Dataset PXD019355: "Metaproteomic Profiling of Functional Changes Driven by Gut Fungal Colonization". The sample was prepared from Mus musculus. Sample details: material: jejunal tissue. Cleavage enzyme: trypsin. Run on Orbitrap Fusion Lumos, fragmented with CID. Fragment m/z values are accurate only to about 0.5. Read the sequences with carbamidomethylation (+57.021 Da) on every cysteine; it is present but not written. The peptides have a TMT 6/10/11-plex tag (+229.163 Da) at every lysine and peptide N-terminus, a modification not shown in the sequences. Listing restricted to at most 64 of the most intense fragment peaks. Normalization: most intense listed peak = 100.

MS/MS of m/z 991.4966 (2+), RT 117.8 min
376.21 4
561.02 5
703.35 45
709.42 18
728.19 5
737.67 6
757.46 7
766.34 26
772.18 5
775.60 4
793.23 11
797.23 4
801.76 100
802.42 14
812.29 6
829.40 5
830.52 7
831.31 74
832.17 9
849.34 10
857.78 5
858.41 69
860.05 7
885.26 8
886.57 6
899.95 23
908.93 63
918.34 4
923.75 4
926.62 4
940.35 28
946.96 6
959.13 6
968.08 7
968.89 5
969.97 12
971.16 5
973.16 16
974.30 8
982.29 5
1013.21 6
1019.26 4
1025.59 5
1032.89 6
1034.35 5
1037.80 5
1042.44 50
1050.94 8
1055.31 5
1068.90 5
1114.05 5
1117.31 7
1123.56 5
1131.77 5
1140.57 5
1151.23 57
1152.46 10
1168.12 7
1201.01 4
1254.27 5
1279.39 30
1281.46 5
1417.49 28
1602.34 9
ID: ICTVQPNPDYGGAITF
Confidence in the match: fairly high
Formula: C86[13C]4H137N20[15N]O27S
Theoretical neutral mass: 1980.9818 Da
Share of listed intensity explained: 36%
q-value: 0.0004
From protein: Aminoacylase-1 (Acy1, Q99JW2)
Position in protein: 22-37
Taxon: Mus musculus
Order not shown by the fragments: I1-V4, P6-N7, P8-D9, G11-A13, I14-F16
Peak identities: [(728.19, "y7"), (940.35, "y9"), (1151.23, "y11"), (1279.39, "y12"), (703.35, "b4"), (831.31, "b5"), (1042.44, "b7"), (1417.49, "b10"), (1602.34, "b13"), (982.29, "precursor-H2O 2+"), (832.17, "b5 isotope")]